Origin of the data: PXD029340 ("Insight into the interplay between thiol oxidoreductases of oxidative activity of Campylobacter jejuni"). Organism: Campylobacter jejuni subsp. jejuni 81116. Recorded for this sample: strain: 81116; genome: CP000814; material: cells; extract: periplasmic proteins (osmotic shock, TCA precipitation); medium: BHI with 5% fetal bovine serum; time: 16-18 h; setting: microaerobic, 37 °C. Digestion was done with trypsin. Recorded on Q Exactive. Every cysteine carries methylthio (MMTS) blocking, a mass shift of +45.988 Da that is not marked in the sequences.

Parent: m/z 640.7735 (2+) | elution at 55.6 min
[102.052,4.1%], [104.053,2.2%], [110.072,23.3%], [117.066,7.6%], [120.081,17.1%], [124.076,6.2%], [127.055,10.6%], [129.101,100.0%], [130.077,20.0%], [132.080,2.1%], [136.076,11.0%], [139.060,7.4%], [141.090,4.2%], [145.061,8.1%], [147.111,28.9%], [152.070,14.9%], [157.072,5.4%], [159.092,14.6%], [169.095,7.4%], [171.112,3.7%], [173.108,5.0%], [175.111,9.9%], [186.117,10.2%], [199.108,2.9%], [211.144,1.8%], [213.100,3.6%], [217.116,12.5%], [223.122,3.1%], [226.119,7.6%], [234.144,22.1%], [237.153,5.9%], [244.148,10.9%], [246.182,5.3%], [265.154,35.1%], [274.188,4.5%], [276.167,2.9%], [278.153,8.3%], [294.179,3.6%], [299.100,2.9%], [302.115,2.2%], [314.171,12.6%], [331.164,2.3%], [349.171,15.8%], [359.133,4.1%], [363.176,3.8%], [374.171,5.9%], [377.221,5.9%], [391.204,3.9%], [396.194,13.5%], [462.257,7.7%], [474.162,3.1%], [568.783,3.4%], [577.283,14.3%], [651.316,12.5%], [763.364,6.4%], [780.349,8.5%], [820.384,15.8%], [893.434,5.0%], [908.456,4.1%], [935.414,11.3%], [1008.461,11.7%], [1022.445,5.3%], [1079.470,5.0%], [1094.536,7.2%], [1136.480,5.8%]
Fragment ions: 147.111 [y1] | 234.144 [y2] | 349.171 [y3] | 462.257 [y4] | 577.283 [y5] | 763.364 [y6] | 820.384 [y7] | 935.414 [y8] | 1022.445 [y9] | 1079.470 [y10] | 1136.480 [y11] | 145.061 [b2] | 129.101 [y1-H2O] | 217.116 [y2-NH3] | 331.164 [y3-H2O] | 117.066 [a2] | 359.133 [DGW internal] | 474.162 [DGWD internal] | 159.092 [immonium W]
Shortlist:
1. GSGGSDGWDIDSK - 99%
Precursor error: +0.6 ppm
Matched intensity: 44%
Backbone bonds with an ion: 11 of 12
Order not fixed by the main ion series: G1-S2